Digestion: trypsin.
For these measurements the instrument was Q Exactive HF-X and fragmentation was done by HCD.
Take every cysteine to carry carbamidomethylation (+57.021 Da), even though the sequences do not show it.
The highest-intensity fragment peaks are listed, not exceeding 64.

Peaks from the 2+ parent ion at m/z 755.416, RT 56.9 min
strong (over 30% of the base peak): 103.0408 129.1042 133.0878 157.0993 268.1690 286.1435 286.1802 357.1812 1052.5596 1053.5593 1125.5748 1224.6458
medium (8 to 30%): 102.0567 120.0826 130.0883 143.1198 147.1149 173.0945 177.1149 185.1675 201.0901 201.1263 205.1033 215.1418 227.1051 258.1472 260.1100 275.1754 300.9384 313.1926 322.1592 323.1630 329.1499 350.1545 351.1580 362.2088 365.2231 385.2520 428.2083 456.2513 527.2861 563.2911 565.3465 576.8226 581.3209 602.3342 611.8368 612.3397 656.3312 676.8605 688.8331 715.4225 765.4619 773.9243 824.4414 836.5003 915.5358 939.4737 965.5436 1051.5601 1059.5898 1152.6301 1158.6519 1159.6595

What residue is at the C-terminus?
Lysine (K)

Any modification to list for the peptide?
Nope.

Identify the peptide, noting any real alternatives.
ATIVCEASLSLFAK
Confidence: almost certain
Other candidates: none found

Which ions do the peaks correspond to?
b3-H2O+	268.1690
y1-H2O+	129.1042
y10+	1125.5748
y11+	1224.6458
b3+	286.1802
y1+	147.1149
y9+	965.5436
imm F	120.0826
y8+	836.5003
y7+	765.4619
y5+	565.3465
b2+	173.0945
y3+	365.2231
y1-NH3+	130.0883
b4+	385.2520
y10++	563.2911
y2-NH3+	201.1263
imm E	102.0567
Likely also present: GIPEAQIKPTAMISLINNVQK, charge 3, m/z 755.77; its peaks: y2+ 275.1754, y5+ 602.3342, y6+ 715.4225, y8+ 915.5358, y10+ 1159.6595